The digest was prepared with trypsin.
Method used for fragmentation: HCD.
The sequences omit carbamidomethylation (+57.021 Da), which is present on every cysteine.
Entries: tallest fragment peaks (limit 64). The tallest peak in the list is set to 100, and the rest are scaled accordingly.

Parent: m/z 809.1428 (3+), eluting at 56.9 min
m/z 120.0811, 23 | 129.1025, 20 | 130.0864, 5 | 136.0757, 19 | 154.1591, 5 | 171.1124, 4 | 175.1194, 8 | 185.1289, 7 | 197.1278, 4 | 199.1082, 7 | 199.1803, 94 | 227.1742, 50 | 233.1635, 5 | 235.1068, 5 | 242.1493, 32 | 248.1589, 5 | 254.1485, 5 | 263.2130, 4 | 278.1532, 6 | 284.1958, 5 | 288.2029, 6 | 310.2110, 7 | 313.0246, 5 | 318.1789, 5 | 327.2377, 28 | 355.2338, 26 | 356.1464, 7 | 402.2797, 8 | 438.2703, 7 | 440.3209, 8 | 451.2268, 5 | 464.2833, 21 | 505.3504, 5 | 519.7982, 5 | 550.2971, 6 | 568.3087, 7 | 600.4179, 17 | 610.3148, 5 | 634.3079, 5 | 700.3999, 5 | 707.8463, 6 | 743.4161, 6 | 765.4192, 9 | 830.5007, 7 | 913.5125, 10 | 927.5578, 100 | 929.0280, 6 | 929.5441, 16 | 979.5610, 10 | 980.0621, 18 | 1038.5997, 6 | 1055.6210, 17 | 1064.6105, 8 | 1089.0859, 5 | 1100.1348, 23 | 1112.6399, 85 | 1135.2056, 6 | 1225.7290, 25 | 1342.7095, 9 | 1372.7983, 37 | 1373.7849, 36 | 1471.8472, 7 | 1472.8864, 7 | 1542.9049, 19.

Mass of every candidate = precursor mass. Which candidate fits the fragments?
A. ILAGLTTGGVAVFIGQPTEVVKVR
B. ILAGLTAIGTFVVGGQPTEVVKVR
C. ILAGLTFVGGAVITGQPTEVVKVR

A: ILAGLTTGGVAVFIGQPTEVVKVR.

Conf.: very strong
Fragment ions: {"y1": 175.1194, "y3": 402.2797, "y5": 600.4179, "y7": 830.5007, "y8": 927.5578, "y8++": 464.2833, "y9": 1055.6210, "y10": 1112.6399, "y11": 1225.7290, "y12": 1372.7983, "y13": 1471.8472, "y14": 1542.9049, "y18++": 929.0280, "y19++": 979.5610, "y21++": 1064.6105, "y22++": 1100.1348, "b2": 227.1742, "b4": 355.2338, "y9-NH3": 1038.5997, "y9-NH3++": 519.7982, "a2": 199.1803, "a4": 327.2377, "int GL": 171.1124, "int LA": 185.1289, "int PT": 199.1082, "int LAG": 242.1493, "int AVF": 318.1789, "imm. F": 120.0811, "y19++ isotope": 980.0621}